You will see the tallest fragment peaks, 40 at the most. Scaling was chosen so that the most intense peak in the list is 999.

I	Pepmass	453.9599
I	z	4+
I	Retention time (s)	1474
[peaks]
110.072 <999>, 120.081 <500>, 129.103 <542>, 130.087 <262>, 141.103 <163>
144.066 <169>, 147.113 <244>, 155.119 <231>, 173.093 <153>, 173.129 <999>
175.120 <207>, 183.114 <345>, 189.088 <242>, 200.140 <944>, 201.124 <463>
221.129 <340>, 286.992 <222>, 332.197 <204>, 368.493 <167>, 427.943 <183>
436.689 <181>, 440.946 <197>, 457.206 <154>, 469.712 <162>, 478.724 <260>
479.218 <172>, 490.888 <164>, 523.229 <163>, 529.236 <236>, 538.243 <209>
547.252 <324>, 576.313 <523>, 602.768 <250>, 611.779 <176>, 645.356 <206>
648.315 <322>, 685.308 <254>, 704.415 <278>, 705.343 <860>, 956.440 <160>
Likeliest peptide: NLDTFEHGGGHSYNHK
Confidence in the match: 0.99
Chemical formula: C78H109N25O26
Mass error: +7.1 ppm
Intensity explained: 48%
Cleavages seen: 8 of 15
From protein: Transcription factor SOX-6 (SOX6, P35712)
Taxon: Homo sapiens
Precursor neutral mass: 1811.810 Da
Peak annotations:
imm. H	110.07
imm. F	120.08
y1-H2O	129.10
y1-NH3	130.09
y1	147.11
a2	200.14
y12 3+	457.21
y9-H2O 2+	469.71
y9 2+	478.72
y13 3+	490.89
y14 3+	529.24
y10-H2O 2+	538.24
y10 2+	547.25
y11-H2O 2+	602.77
y11 2+	611.78
y5	648.32
y12 2+	685.31
y9	956.44

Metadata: The sample derives from Homo sapiens. Protease: trypsin. Fragmentation | HCD.